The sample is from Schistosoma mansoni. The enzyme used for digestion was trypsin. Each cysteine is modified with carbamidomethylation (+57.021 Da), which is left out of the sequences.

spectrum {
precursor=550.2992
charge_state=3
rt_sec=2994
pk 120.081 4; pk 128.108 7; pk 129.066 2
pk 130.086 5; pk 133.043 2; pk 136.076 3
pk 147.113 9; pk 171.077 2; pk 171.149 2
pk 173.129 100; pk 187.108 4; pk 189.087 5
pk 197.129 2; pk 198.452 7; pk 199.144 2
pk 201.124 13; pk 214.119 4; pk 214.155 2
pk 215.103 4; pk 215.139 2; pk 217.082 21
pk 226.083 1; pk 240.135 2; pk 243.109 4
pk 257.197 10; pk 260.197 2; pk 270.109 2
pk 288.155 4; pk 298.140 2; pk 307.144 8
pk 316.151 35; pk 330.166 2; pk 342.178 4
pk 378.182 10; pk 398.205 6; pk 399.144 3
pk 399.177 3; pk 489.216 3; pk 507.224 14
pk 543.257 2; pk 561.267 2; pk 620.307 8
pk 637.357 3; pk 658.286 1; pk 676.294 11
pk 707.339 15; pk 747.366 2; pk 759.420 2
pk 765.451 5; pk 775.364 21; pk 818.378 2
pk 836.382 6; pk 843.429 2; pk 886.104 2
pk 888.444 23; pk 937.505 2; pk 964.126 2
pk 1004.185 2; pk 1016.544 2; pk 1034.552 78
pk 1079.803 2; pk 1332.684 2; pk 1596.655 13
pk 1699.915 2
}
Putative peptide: SITDVVPGDKYDVLK (prob. 0.98)
Mods: none
Molecular formula: C74H121N17O25
Calculated mass: 1647.8720 Da
Backbone bonds with an ion: 7 of 14
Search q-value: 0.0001
Observed mass: 1647.876 Da
Order not fixed by the main ion series: S1-I2, T3-V6, G8-D9, Y11-V13
Labelled peaks:
130.086: y1-NH3+
136.076: imm. Y
147.113: y1+
171.149: int. VV-CO
173.129: a2+
187.108: int. DV-CO
189.087: int. TD-CO
197.129: int. VP
199.144: int. VV
201.124: b2+
215.103: int. DV
215.139: int. IT
217.082: int. TD
260.197: y2+
270.109: int. PGD
298.140: int. TDV-H2O
316.151: int. TDV
330.166: int. ITD
398.205: int. PGDK
561.267: int. PGDKY
637.357: y5+
676.294: int. PGDKYD
765.451: y6+
937.505: y8+
1016.544: y9-H2O+
1034.552: y9+
Likely also present: VNQIGSLTESIEACK, charge 3, m/z 550.28; its peaks: b2+ 214.119, y2+ 307.144, b3+ 342.178, y3+ 378.182, y4+ 507.224, y5+ 620.307, y6+ 707.339, y7+ 836.382